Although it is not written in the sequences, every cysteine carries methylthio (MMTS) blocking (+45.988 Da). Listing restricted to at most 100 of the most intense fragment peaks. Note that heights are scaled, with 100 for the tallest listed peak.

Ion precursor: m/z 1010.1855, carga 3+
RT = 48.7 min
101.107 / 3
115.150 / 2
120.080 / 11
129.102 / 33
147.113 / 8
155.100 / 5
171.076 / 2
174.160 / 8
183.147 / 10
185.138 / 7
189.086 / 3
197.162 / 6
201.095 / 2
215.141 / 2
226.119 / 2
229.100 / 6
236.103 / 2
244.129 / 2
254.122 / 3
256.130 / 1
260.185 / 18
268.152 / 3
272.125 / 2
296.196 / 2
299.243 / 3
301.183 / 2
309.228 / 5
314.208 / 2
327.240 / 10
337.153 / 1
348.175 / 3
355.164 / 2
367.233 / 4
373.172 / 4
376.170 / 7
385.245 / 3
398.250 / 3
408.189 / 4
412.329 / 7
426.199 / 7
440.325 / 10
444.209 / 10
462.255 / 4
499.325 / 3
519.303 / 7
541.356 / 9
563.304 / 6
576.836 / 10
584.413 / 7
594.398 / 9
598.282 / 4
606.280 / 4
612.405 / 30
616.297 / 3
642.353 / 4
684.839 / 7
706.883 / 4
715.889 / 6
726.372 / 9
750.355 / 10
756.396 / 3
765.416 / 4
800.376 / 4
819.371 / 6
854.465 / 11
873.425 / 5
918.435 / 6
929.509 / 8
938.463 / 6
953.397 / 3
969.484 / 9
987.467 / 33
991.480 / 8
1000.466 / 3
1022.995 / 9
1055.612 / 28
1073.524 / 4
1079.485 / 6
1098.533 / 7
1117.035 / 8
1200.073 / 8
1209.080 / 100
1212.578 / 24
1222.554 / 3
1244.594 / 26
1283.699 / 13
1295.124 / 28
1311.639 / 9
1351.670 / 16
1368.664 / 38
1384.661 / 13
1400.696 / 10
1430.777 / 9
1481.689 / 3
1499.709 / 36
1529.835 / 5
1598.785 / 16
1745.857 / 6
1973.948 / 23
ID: KVVITAPSSTAPMFVMGVNEDKYTSDLK
Est. probability: 99%
Other possibilities: none close
Mods: none
Formula: C134H218N32O43S2
Calculated monoisotopic mass: 3027.5297 Da
Precursor error: +1.6 ppm
Intensity explained: 80%
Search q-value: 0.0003
From protein: Glyceraldehyde-3-phosphate dehydrogenase (TDH3, A6ZUK2)
Taxon: Saccharomyces cerevisiae
Neutral mass: 3027.535 Da
Order not shown by the fragments: K1-V3, P7-S8, S25-L27
Peak labels:
147.113 y1
462.255 y4
563.304 y5
726.372 y6
854.465 y7
969.484 y8
1098.533 y9
1212.578 y10
1311.639 y11
1368.664 y12
684.839 y12 2+
1499.709 y13
750.355 y13 2+
1598.785 y14
1745.857 y15
873.425 y15 2+
1973.948 y17
987.467 y17 2+
1022.995 y18 2+
1073.524 y19 2+
1117.035 y20 2+
1209.080 y22 2+
1244.594 y23 2+
1295.124 y24 2+
1351.670 y25 2+
327.240 b3
440.325 b4
612.405 b6
1055.612 b11
576.836 b12 2+
1283.699 b13
642.353 b13 2+
1430.777 b14
715.889 b14 2+
1529.835 b15
765.416 b15 2+
129.102 y1-H2O
598.282 y10-NH3 2+
1481.689 y13-H2O
1200.073 y22-H2O 2+
309.228 b3-H2O
594.398 b6-H2O
519.303 b11-H2O 2+
706.883 b14-H2O 2+
101.107 a1
299.243 a3
412.329 a4
584.413 a6
171.076 internal ST-H2O
189.086 internal ST
215.141 internal IT
229.100 internal PM
244.129 internal DK
256.130 internal APS
272.125 internal PSS
296.196 internal VIT-H2O
314.208 internal VIT
355.164 internal EDK-H2O
373.172 internal EDK
376.170 internal PMF
385.245 internal VITA
444.209 internal PSSTA
606.280 internal PMFVM
120.080 Imm-F

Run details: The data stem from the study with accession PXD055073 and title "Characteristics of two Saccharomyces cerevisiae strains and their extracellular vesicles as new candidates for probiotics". The origin of the sample is Saccharomyces cerevisiae. Sample details: material: extracellular vesicles. For digestion, trypsin was used. What were the spectra measured on? Q Exactive.